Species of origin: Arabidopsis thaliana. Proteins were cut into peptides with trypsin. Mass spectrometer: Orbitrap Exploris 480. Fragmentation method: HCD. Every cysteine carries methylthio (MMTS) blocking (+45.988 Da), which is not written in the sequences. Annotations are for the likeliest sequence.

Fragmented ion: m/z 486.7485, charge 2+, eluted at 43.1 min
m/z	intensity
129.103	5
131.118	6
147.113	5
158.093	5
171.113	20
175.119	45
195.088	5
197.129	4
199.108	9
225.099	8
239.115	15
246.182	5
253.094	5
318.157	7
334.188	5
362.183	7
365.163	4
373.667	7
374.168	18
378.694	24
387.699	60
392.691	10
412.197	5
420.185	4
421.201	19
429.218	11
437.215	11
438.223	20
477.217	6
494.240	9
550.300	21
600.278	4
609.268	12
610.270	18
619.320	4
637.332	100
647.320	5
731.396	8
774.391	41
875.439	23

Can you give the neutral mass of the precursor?
971.482 Da, which is the difference m/z − 1.00728 multiplied by 2.

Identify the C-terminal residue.
Arginine [R].

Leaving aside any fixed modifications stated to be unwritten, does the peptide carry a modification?
No modification to report.

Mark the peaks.
175.119 = y1, 437.215 = y3, 550.300 = y4, 637.332 = y5, 774.391 = y6, 387.699 = y6++, 875.439 = y7, 438.223 = y7++, 199.108 = b2, 158.093 = y1-NH3, 420.185 = y3-NH3, 619.320 = y5-H2O, 378.694 = y6-H2O++, 429.218 = y7-H2O++, 318.157 = b3-H2O, 171.113 = a2, 225.099 = int(HS), 239.115 = int(TH)

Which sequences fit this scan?
PTHSIFDR [99%]